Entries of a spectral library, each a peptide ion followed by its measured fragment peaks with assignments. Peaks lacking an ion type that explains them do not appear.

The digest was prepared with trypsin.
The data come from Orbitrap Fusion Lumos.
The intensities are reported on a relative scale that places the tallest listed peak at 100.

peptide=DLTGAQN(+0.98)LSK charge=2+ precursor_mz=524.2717
101.071 3 imm. Q
129.066 2 internal-GA
129.102 11 y1-H2O
130.086 4 y1-NH3
131.082 3 internal-TG-CO
141.066 1 internal-TG-H2O
147.113 10 y1
159.077 6 internal-TG
187.145 4 internal-LT-CO
200.103 1 internal-AQ
201.124 100 a2
212.104 2 internal-TGA-H2O
215.140 4 internal-LT
216.136 2 y2-H2O
229.119 25 b2
230.116 3 internal-TGA
234.145 13 y2
244.094 4 internal-QN(+0.98)
257.125 2 internal-GAQ
312.155 3 b3-H2O
330.167 4 b3
347.230 8 y3
357.178 2 internal-QN(+0.98)L
358.173 2 internal-TGAQ
369.176 2 b4-H2O
372.153 4 internal-GAQN(+0.98)
401.209 4 y8-H2O++
410.215 4 y8++
440.210 2 b5-H2O
457.750 1 y9-H2O++
462.256 9 y4
515.264 6 p-H2O++
558.286 1 a6
568.274 1 b6-H2O
573.290 4 y5-NH3
586.286 2 b6
590.316 9 y5
661.352 15 y6
718.374 43 y7
801.408 4 y8-H2O
819.420 53 y8
Assignment confidence: 99%

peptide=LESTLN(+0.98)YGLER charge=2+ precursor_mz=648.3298
136.076 15 imm. Y
143.118 5 internal-GL-CO
158.092 2 y1-NH3
161.092 3 internal-ST-CO
171.077 4 internal-ST-H2O
171.113 4 internal-GL
175.119 14 y1
189.087 4 internal-ST
199.072 3 internal-ES-H2O
201.124 6 internal-LN(+0.98)-CO
215.140 51 a2
217.083 2 internal-ES
229.119 3 internal-LN(+0.98)
243.135 35 b2
287.136 2 y2-NH3
304.163 3 y2
312.156 5 b3-H2O
330.167 5 b3
336.118 1 internal-N(+0.98)YG
413.205 6 b4-H2O
417.197 2 internal-STLN(+0.98)
417.249 3 y3
424.222 3 y7-H2O++
474.269 16 y4
518.259 2 y9-H2O++
620.306 2 y5-NH3
637.333 52 y5
735.335 2 y6-NH3
752.359 47 y6
847.427 2 y7-H2O
865.443 31 y7
948.489 2 y8-H2O
966.491 23 y8
1035.512 5 y9-H2O
1053.524 100 y9
1164.554 6 y10-H2O
1182.565 16 y10
Assignment confidence: 99%